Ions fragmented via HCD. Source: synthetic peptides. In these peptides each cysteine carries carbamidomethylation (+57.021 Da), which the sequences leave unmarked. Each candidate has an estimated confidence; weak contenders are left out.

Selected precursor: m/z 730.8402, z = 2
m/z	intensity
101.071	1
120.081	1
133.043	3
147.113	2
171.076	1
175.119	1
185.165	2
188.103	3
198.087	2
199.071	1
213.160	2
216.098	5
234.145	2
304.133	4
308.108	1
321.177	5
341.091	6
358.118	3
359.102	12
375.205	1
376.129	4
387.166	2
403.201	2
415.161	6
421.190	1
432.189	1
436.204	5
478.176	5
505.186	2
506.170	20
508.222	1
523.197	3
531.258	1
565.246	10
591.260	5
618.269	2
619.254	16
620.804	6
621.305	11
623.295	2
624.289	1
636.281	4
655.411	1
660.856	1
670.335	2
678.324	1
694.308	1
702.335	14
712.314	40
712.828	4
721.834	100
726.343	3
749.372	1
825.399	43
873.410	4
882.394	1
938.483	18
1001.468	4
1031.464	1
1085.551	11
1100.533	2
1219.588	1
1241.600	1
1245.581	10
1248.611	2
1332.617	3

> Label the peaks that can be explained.
101.071 a(1)+, 120.081 imm F, 133.043 imm C(cam), 147.113 y(1)+, 188.103 a(2)+, 198.087 b(2)-H2O+, 199.071 b(2)-NH3+, 216.098 b(2)+, 234.145 y(2)+, 308.108 internal-CF, 321.177 y(3)+, 358.118 b(3)-H2O+, 359.102 b(3)-NH3+, 376.129 b(3)+, 421.190 internal-CFI, 436.204 y(4)+, 505.186 b(4)-H2O+, 506.170 b(4)-NH3+, 508.222 internal-SCFI, 523.197 b(4)+, 565.246 y(5)+, 618.269 b(5)-H2O+, 619.254 b(5)-NH3+, 623.295 y(10)++, 636.281 b(5)+, 694.308 y(6)-H2O+, 712.314 y(6)+, 721.834 precursor-H2O++, 749.372 b(6)+, 825.399 y(7)+, 938.483 y(8)+, 1085.551 y(9)+, 1245.581 y(10)+, 1332.617 y(11)+

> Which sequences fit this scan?
QSCFIIFEDSSK
Reliability: 0.99
Could also be: none found

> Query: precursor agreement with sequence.
Theoretical m/z = 730.8399, thus error = +0.4 ppm.